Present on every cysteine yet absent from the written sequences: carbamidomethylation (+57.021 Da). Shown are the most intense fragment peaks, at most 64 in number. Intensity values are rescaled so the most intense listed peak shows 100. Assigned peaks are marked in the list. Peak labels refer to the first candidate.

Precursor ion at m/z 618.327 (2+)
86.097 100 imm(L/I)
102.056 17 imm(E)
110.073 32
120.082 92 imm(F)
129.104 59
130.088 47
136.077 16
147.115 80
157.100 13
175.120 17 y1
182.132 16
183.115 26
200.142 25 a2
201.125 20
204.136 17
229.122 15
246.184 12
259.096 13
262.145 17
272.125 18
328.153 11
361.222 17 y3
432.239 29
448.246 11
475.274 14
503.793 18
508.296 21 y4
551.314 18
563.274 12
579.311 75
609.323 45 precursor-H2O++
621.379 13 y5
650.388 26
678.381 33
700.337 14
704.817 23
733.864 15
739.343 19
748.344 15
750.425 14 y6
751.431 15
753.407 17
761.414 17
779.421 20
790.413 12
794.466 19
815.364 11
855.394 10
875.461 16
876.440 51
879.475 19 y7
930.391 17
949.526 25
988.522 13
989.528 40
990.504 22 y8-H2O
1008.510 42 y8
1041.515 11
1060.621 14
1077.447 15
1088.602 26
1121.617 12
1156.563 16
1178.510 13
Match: QVEEELFSVR [good]
PTMs: none | Calculated mass: 1234.6194 Da | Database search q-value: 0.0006 | Neutral mass: 1234.639 Da | Specificity: one end was not made by the enzyme | Residues whose order the peaks leave open: Q1-V2, S8-V9

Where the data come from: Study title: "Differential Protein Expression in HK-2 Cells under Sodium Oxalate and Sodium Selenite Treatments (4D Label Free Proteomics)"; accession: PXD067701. Sample from Homo sapiens. The sample: strain: HK-2; material: cells. Protease used: trypsin. Fragmentation was carried out by HCD, with Q Exactive as the instrument.